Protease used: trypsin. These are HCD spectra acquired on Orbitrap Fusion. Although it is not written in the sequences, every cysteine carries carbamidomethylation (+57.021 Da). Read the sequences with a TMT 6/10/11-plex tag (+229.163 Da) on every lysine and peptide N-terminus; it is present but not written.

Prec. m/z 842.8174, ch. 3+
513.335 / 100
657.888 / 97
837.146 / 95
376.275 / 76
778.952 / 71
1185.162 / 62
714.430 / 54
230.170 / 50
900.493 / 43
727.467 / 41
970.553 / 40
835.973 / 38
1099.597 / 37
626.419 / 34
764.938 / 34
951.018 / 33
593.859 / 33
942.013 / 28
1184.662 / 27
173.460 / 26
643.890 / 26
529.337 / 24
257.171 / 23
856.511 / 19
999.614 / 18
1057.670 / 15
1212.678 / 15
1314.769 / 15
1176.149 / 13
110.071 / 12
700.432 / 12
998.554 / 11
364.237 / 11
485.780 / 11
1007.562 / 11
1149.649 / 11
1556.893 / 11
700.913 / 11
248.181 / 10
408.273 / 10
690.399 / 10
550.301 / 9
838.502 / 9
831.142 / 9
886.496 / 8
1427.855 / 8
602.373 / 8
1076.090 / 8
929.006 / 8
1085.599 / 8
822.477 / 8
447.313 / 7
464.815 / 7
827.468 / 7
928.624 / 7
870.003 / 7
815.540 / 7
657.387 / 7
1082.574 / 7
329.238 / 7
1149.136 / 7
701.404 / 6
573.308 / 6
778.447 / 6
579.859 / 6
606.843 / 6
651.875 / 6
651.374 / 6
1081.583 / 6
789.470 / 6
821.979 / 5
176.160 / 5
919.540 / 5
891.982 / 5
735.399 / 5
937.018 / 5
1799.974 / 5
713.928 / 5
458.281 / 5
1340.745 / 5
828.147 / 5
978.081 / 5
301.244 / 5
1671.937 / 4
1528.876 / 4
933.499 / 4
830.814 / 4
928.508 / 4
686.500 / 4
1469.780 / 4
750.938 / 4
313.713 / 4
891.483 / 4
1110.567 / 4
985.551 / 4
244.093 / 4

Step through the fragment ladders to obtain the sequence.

The precursor ion at m/z 842.8174 carries charge 3+, so its neutral mass is 2525.430 Da.

Beginning at water plus a proton (19.018), read the y ions from the C-terminus:
y1 376.275: +357.257 = K(+229.16)
y2 513.335: +137.060 = H
y3 626.419: +113.084 = L/I
y4 727.467: +101.048 = T
y5 856.511: +129.044 = E
y6 970.553: +114.042 = N
y7 1099.597: +129.044 = E
y8 1212.678: +113.081 = L/I
y9 1340.745: +128.067 = Q
y10 1469.780: +129.035 = E
MH+ exceeds the last y ion by 1056.66, corresponding to an open gap

b series, read from the N-terminus, starting from a proton (1.007):
b1 329.238: +328.231 = V with the terminal +229.16
b2 686.500: +357.262 = K(+229.16)
b3 815.540: +129.040 = E
b4 928.624: +113.084 = L/I
b5 1057.670: +129.046 = E
b7 1314.769: +257.099 = a gap consistent with A + W, or C(+57.02) + P, or E + Q
b8 1427.855: +113.086 = L/I
b9 1556.893: +129.038 = E
b11 1799.974: +243.081 = a gap consistent with D + Q, or E + N, or G + W

Match = VKELEEQLENETLHK, mass (calc.) = 2525.431 Da. Note that the steps do not separate L from I.

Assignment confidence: high
Labelled peaks: 110.071 -> immonium H | 230.170 -> intact tag | 244.093 -> internal EN | 257.171 -> y(2)++ | 301.244 -> a(1) | 313.713 -> y(3)++ | 329.238 -> b(1) | 364.237 -> y(4)++ | 376.275 -> y(1) | 408.273 -> b(3)++ | 464.815 -> b(4)++ | 485.780 -> y(6)++ | 513.335 -> y(2) | 529.337 -> b(5)++ | 550.301 -> y(7)++ | 593.859 -> b(6)++ | 606.843 -> y(8)++ | 626.419 -> y(3) | 657.888 -> b(7)++ | 686.500 -> b(2) | 714.430 -> b(8)++ | 727.467 -> y(4) | 735.399 -> y(10)++ | 778.952 -> b(9)++ | 815.540 -> b(3) | 835.973 -> b(10)++ | 837.146 -> precursor-NH3+++ | 838.502 -> y(5)-H2O | 856.511 -> y(5) | 891.483 -> b(11)-H2O++ | 891.982 -> b(11)-NH3++ | 900.493 -> b(11)++ | 928.624 -> b(4) | 942.013 -> b(12)-H2O++ | 951.018 -> b(12)++ | 970.553 -> y(6) | 998.554 -> b(13)-H2O++ | 1007.562 -> b(13)++ | 1057.670 -> b(5) | 1076.090 -> b(14)++ | 1081.583 -> y(7)-H2O | 1082.574 -> y(7)-NH3 | 1099.597 -> y(7) | 1212.678 -> y(8) | 1314.769 -> b(7) | 1340.745 -> y(9) | 1427.855 -> b(8) | 1469.780 -> y(10) | 1556.893 -> b(9) | 1799.974 -> b(11)